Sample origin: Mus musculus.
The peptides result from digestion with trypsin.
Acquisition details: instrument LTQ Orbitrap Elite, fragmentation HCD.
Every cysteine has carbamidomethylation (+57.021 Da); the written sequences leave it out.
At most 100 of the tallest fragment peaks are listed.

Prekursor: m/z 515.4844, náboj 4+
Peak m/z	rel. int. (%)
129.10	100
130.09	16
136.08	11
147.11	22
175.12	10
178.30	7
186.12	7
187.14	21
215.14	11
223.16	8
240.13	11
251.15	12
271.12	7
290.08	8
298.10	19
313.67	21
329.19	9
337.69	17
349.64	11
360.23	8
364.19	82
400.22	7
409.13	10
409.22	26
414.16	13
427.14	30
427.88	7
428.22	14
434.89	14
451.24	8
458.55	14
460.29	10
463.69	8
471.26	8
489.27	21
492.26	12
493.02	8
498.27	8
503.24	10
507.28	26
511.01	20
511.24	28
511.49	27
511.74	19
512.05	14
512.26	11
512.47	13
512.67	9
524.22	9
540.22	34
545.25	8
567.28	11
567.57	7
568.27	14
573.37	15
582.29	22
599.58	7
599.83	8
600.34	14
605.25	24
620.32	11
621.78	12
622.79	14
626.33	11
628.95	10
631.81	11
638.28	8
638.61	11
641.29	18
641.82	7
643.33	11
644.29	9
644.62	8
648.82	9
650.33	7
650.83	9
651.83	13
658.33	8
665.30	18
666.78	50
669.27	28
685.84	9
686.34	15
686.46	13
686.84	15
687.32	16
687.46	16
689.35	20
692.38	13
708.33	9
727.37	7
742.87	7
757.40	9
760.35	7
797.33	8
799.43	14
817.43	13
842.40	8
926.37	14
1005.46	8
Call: HCELEQEKYDTHENVK, 99%
Modified residues: only the fixed ones; Share of listed intensity explained: 44%; Bond coverage: 15 of 15; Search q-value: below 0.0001; Protein's organism: Mus musculus; Order taken from the database: none
Fragment ions:
m/z 129.10: y1-H2O
m/z 364.19: y6²⁺
m/z 666.78: b10²⁺
m/z 540.22: b4
m/z 427.14: b3
m/z 669.27: b5
m/z 605.25: b14³⁺
m/z 147.11: y1
m/z 489.27: y4
m/z 313.67: y5²⁺
m/z 298.10: b2
m/z 641.29: y15³⁺
m/z 130.09: y1-NH3
m/z 687.32: y11-NH3²⁺
m/z 686.84: y11-H2O²⁺
m/z 926.37: b7
m/z 622.79: y10-H2O²⁺
m/z 136.08: imm. Y
m/z 631.81: y10²⁺
m/z 638.61: b15³⁺ iso1
m/z 626.33: y5
m/z 503.24: y8²⁺
m/z 409.13: b3-H2O
m/z 524.22: b12³⁺
m/z 797.33: b6
m/z 842.40: y7
m/z 1005.46: y8
m/z 360.23: y3
m/z 471.26: y4-H2O
m/z 638.28: b15³⁺
m/z 760.35: y12²⁺
m/z 727.37: y6